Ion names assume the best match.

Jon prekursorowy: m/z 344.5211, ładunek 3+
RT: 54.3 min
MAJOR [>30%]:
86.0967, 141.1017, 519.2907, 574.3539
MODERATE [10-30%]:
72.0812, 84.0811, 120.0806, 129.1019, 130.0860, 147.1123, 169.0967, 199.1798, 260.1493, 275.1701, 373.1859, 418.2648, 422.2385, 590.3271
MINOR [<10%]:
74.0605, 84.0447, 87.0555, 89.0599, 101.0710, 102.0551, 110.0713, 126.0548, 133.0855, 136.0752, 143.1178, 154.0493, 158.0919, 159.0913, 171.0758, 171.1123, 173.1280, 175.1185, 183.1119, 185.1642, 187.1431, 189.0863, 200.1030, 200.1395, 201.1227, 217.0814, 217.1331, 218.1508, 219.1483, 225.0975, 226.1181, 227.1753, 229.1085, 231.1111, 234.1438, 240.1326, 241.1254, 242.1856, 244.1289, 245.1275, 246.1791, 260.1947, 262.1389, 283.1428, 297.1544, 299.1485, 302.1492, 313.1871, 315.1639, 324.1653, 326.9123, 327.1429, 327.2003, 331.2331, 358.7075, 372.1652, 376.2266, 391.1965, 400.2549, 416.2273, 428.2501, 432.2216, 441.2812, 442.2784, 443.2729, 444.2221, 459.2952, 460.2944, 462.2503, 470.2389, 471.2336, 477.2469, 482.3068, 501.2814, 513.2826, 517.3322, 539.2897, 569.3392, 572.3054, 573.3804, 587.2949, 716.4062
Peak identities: 72.0812 is Imm-V | 120.0806 is Imm-F | 147.1123 is y1 | 129.1019 is y1-H2O | 84.0811 is Imm-K-NH3 | 130.0860 is y1-NH3 | 189.0863 is a2 | 110.0713 is Imm-H | 569.3392 is y5 | 716.4062 is y6 | 84.0447 is Imm-E-H2O | 217.0814 is b2 | 102.0551 is Imm-E | 246.1791 is y2 | 358.7075 is y6^2 | 74.0605 is y1^2 | 173.1280 is y3^2 | 482.3068 is y4
Ranking: {"SEVFSHVVK": "99%"}
Modifications: none
Chemical formula: C47H74N12O14
Monoisotopic mass: 1030.5447 Da
Error: -3.2 ppm
Share of listed intensity explained: 23%
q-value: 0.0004
Neutral mass: 1030.541 Da
Order not fixed by the main ion series: S1-E2

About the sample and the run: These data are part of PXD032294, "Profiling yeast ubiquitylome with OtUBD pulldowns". Organism: Saccharomyces cerevisiae. Conditions of this sample: material: whole cell lysate, affinity pulldown eluate; medium: YPD; time: mid-exponential phase. The proteins underwent trypsin digestion. Run on Q Exactive.